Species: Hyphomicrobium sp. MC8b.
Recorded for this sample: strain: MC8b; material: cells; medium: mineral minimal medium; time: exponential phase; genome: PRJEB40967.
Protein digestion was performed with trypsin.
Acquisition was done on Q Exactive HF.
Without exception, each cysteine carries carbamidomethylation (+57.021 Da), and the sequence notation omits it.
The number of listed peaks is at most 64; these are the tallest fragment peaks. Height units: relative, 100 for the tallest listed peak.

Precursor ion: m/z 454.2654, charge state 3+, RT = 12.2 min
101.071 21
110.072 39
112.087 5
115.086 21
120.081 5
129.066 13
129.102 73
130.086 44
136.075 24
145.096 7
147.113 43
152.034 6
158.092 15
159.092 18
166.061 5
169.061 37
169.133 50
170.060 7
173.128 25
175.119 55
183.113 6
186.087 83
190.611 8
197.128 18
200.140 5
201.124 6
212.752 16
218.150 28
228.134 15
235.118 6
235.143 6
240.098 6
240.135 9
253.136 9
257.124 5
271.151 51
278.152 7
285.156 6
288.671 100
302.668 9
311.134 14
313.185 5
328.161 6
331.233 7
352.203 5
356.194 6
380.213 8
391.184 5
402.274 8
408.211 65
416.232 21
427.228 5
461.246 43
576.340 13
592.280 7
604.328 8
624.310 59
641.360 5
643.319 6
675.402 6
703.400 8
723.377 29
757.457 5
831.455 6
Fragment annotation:
  101.071 imm(Q)
  110.072 imm(H)
  112.087 imm(R-NH3)
  129.102 y1-H2O
  130.086 y1-NH3
  147.113 y1
  200.140 y2-H2O
  201.124 y2-NH3
  218.150 y2
  253.136 b5++
  271.151 b3
  302.668 b6++
  313.185 int QAL
  328.161 int QQA
  331.233 y3
  352.203 b7++
  356.194 int VQQ
  380.213 a4
  391.184 b4-NH3
  402.274 y4
  408.211 b4
  416.232 b8++
  427.228 int VQQA
  576.340 a6
  604.328 b6
  641.360 y6-NH3
  675.402 a7
  703.400 b7
  757.457 y7
  831.455 b8
Top candidate: GGRHPVVQQALAK
Conf.: 99%
Other candidates: none found
Elemental formula: C59H101N21O16 | Monoisotopic mass: 1359.7735 Da | Precursor mass error: +0.6 ppm | Bond coverage: 10 of 12 | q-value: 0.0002 | Protein match: DNA mismatch repair protein MutS (mutS, A0A1I7NTT4) | Residues: 639-651 | Neutral mass: 1359.774 Da